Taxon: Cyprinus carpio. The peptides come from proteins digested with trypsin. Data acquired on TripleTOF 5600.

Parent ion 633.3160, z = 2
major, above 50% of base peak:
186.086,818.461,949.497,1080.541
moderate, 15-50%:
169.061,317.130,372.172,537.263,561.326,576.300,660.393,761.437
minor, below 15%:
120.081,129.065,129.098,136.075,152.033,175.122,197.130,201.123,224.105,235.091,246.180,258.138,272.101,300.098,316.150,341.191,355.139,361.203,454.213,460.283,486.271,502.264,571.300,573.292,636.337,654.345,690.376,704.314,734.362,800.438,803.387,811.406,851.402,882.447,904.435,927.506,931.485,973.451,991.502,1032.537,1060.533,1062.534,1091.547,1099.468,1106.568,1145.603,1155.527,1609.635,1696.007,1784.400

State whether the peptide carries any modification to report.
No reportable modification.

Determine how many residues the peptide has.
12 residues.

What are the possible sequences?
GQMMGTVTVDVK
How sure: 99%

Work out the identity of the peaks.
{"246.180": "y2", "361.203": "y3", "460.283": "y4", "561.326": "y5", "660.393": "y6", "761.437": "y7", "818.461": "y8", "949.497": "y9", "1080.541": "y10", "186.086": "b2", "317.130": "b3", "800.438": "y8-H2O", "931.485": "y9-H2O", "1062.534": "y10-H2O", "169.061": "b2-NH3", "300.098": "b3-NH3", "201.123": "int(TV)", "316.150": "int(TVD)"}